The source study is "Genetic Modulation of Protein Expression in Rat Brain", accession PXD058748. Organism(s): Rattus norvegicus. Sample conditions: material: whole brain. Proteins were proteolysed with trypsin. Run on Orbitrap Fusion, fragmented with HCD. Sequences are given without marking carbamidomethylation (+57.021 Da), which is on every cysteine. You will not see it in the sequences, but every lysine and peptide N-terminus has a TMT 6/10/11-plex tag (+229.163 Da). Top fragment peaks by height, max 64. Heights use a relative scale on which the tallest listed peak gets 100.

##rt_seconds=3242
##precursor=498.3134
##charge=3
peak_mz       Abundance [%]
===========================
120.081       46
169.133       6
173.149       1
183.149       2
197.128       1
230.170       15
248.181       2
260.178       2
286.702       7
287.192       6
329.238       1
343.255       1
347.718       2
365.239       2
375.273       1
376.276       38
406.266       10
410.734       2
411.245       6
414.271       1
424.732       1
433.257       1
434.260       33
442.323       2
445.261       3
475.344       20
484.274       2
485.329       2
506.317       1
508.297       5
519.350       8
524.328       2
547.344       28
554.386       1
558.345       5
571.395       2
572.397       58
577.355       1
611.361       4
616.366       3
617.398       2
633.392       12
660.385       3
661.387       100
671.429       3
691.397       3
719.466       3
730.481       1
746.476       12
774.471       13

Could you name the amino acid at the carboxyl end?
Lysine (K).

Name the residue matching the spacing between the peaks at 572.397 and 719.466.
Observed 147.069, residue mass 147.068, matched to phenylalanine (F).

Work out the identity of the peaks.
376.28: y1+, 475.34: y2+, 572.40: y3+, 286.70: y3++, 719.47: y4+, 287.19: b1+, 434.26: b2+, 547.34: b3+, 661.39: b4+, 774.47: b5+, 554.39: y3-H2O+, 406.27: a2+, 519.35: a3+, 633.39: a4+, 746.48: a5+, 169.13: internal PV-CO, 197.13: internal PV, 120.08: immonium F, 230.17: intact tag

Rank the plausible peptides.
GFINIFPVK
Probability correct: 0.99

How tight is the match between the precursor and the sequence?
With a calculated m/z of 498.3146, the error comes to -2.4 ppm.

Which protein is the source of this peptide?
Mast/stem cell growth factor receptor (Kit, Q63116), residues 313 to 321.